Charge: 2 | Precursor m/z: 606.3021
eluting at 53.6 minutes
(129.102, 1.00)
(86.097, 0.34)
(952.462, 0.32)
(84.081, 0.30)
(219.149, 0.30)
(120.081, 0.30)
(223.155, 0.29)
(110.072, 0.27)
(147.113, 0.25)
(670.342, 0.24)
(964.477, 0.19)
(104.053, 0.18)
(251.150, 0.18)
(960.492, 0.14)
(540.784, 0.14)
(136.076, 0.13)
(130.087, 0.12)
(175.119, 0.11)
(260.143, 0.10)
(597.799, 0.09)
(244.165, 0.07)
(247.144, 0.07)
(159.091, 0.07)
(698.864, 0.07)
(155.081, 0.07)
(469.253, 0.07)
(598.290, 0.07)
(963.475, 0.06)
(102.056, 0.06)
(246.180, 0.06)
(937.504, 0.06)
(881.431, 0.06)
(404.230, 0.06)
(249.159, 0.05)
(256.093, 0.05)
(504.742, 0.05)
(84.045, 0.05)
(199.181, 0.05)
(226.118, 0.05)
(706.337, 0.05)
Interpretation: MKAEDYEVVK
Confidence in the match: 0.99
Calculated mass: 1210.5904 Da | Explained intensity: 45% | Bond coverage: 5 of 9 | Stretches of unproven order: E4-V8
Explained peaks: 84.045: E-H2O immonium, 84.081: K-NH3 immonium, 102.056: E immonium, 104.053: M immonium, 129.102: y(1)-H2O, 130.087: y(1)-NH3, 136.076: Y immonium, 147.113: y(1), 246.180: y(2), 260.143: b(2), 540.784: y(9)++, 881.431: y(7), 952.462: y(8)

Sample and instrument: The study's record names Homo sapiens and Mus musculus. Digestion protease: trypsin. The instrument was Q Exactive.